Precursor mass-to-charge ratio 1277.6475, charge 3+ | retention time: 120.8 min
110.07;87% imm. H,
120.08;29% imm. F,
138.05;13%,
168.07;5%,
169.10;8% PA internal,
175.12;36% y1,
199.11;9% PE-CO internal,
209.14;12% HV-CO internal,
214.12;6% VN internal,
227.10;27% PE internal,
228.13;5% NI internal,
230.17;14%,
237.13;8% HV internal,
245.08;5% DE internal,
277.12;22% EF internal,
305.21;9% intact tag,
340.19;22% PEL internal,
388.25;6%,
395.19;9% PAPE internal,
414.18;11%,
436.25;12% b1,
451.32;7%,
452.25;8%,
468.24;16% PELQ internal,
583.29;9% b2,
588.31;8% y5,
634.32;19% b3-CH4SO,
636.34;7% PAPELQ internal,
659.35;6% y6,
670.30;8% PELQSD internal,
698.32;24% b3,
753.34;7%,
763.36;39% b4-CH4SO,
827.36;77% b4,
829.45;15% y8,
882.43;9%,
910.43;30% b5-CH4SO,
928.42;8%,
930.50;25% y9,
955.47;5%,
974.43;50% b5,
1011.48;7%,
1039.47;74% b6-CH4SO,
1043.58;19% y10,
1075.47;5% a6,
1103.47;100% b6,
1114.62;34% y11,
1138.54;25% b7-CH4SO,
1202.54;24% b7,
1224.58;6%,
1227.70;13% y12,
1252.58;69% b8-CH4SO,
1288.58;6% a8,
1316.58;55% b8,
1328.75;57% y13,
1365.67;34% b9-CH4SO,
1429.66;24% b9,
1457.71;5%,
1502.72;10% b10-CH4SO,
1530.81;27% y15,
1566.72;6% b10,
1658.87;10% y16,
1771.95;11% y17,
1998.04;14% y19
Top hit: [TMTpro]-MM[Oxidation]DEFEVNIHVPAPELQSDTIAITGLAANLDR 0.80 / [TMTpro]-M[Oxidation]MDEFEVNIHVPAPELQSDTIAITGLAANLDR 0.20
The site of the modification is ambiguous.
Protein's organism: Mus musculus

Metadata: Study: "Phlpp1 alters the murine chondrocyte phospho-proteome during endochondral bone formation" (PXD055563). This sample is of Mus musculus origin. Sample conditions: material: chondrocytes; extract: total protein (unenriched); fraction: 10. Peptides were generated by digestion with trypsin. Acquired on Orbitrap Fusion Lumos.